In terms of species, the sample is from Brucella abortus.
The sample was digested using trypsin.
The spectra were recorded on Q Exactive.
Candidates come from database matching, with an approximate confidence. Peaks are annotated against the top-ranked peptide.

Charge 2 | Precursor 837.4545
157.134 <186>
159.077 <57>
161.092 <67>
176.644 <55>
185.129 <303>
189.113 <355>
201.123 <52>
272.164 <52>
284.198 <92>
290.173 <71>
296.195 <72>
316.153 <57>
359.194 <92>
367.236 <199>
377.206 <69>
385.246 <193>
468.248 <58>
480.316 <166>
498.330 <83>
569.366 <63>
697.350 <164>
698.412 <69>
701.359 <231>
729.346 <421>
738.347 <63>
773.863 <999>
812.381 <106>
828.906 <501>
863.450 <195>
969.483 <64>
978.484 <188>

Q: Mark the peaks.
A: 290.173 = y3 | 377.206 = y4 | 185.129 = b2 | 284.198 = b3 | 385.246 = b4 | 498.330 = b5 | 569.366 = b6 | 698.412 = b7 | 272.164 = y3-H2O | 359.194 = y4-H2O | 367.236 = b4-H2O | 480.316 = b5-H2O | 157.134 = a2 | 316.153 = internal-SID

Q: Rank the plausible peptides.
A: AIVTLAEGQSIDVSTGL 99%

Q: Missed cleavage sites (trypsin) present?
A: None.

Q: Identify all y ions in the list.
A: y3 and y4.